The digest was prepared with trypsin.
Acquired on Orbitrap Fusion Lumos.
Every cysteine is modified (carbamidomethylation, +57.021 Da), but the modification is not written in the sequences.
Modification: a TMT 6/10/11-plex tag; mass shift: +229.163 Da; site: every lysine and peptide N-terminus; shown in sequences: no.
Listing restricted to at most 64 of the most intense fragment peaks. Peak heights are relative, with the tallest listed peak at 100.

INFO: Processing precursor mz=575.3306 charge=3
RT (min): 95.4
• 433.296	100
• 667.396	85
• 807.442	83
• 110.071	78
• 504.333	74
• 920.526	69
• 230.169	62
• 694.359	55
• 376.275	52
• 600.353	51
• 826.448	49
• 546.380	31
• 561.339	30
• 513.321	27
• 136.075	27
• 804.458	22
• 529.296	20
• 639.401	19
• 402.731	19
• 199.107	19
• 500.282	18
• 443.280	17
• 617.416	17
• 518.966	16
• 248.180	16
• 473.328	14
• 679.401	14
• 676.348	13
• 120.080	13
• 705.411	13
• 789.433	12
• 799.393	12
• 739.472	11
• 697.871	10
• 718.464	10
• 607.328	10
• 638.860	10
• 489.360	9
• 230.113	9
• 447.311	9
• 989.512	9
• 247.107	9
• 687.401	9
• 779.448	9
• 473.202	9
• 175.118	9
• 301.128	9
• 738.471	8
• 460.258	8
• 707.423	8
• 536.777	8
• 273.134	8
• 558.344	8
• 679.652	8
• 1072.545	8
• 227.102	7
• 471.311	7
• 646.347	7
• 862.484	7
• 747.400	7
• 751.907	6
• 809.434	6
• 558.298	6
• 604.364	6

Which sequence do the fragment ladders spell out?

The precursor has m/z 575.3306 and charge 3+, which gives a neutral mass of 1722.970 Da.

The y series goes from the C-terminus, and its starting value is water plus a proton (19.018):
y1 376.275: +357.257 = K(+229.16)
y2 433.296: +57.021 = G
y3 504.333: +71.037 = A
y4 667.396: +163.063 = Y
y5 804.458: +137.062 = H
Subtracting the last y ion from MH+: 919.52 = a gap, left open

We read the b series from the N-terminus, starting from a proton (1.007):
b2 460.258: +459.251 = a gap consistent with E + T, after taking off the terminal +229.16
b3 607.328: +147.070 = F
b4 694.359: +87.031 = S
b5 807.442: +113.083 = L/I
b6 920.526: +113.084 = L/I

Result: [gap 459.251]FSLLHYAGK, incomplete where a mass is shown. Read L as L or I.

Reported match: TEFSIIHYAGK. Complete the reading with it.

459.251 Da is (tmt)-TE, whose residues add up to 459.253.
Total: 1722.971 Da calculated, 1722.970 Da from the precursor.

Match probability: 99%
Fragment annotation: 376.275 = y1+ | 433.296 = y2+ | 504.333 = y3+ | 667.396 = y4+ | 804.458 = y5+ | 402.731 = y5++ | 460.258 = b2+ | 607.328 = b3+ | 694.359 = b4+ | 807.442 = b5+ | 920.526 = b6+ | 529.296 = b7++ | 646.347 = b9++ | 676.348 = b4-H2O+ | 789.433 = b5-H2O+ | 779.448 = a5+ | 862.484 = precursor++ | 273.134 = internal HY-CO | 301.128 = internal HY | 110.071 = imm(H) | 120.080 = imm(F) | 136.075 = imm(Y) | 230.169 = whole tag